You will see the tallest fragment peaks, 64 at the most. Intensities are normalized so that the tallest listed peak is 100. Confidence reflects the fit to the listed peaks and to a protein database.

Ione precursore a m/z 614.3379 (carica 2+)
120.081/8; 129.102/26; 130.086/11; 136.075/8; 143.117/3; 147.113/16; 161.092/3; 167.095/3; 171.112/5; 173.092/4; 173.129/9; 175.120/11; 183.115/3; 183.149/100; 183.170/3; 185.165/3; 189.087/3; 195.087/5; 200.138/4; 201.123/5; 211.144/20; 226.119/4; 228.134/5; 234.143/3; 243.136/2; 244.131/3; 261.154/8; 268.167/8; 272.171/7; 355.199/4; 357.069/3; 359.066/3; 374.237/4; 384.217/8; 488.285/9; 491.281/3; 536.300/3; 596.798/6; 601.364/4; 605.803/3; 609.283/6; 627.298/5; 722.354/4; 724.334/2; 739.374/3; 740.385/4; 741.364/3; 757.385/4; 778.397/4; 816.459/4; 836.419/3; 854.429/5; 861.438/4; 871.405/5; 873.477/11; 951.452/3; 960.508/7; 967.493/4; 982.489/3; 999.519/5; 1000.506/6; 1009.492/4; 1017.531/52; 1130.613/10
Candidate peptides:
#1 PIGSGGGTLNLNK (99%)
Modified residues: none; Error: -0.5 ppm; Intensity explained: 68%; Backbone bonds with an ion: 10 of 12; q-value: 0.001; Order taken from the database: G6-T8
Ion assignments: 147.113 -> y1, 261.154 -> y2, 374.237 -> y3, 488.285 -> y4, 601.364 -> y5, 816.459 -> y8, 873.477 -> y9, 960.508 -> y10, 1017.531 -> y11, 1130.613 -> y12, 211.144 -> b2, 268.167 -> b3, 355.199 -> b4, 627.298 -> b8, 740.385 -> b9, 854.429 -> b10, 129.102 -> y1-H2O, 130.086 -> y1-NH3, 244.131 -> y2-NH3, 999.519 -> y11-H2O, 1000.506 -> y11-NH3, 836.419 -> b10-H2O, 183.149 -> a2, 143.117 -> internal IG-CO, 171.112 -> internal IG, 200.138 -> internal LN-CO, 228.134 -> internal LN

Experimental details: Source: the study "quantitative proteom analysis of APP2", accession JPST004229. The sample was sourced from Arabidopsis thaliana. The study examines how Rubisco large subunit (RbcL) in Arabidopsis is processed at its N-terminus by chloroplast aminopeptidases (MetAP1C, AMPP2) and the acetyltransferase GNAT7. It asks how disrupting this pathway affects Rubisco assembly, stimulation and stability. This dataset is a quantitative proteome analysis related to AMPP2. The sample was digested using trypsin. Instrument used: Orbitrap Exploris 480. Fragmentation used: HCD.